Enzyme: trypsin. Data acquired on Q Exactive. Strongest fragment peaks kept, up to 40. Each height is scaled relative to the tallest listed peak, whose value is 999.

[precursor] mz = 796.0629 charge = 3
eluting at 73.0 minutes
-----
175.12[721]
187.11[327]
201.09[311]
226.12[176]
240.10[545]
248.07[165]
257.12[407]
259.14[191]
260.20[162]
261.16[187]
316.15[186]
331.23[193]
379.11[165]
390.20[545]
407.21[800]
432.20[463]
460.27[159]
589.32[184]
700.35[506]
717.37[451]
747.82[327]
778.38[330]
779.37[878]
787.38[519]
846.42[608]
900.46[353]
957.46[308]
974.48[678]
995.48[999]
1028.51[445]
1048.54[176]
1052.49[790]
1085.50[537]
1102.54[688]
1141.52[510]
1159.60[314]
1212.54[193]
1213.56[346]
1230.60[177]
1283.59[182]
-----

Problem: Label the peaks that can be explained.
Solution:
- y9, 1102.54
- y8, 974.48
- y7, 846.42
- y9-NH3, 1085.50
- b7, 787.38
- b6, 700.35
- y6, 717.37
- b9, 1028.51
- b8, 900.46
- y10-NH3, 1213.56
- y8-NH3, 957.46
- y3, 331.23
- y5, 589.32
- y10, 1230.60
- y2, 260.20
- y4, 460.27

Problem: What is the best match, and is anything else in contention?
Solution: LKEAEESLQQQQQEQEEALK (0.99)

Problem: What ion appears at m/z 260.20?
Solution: That peak, m/z 260.20, is y2: the last 2 residues (LK), charge 1+.

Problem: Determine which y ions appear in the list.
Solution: y2, y3, y4, y5, y6, y7, y8, y9 and y10.

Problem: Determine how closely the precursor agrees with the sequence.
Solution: The calculated value is m/z 796.0626, and the resulting error is +0.4 ppm.

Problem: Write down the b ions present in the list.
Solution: b6, b7, b8 and b9.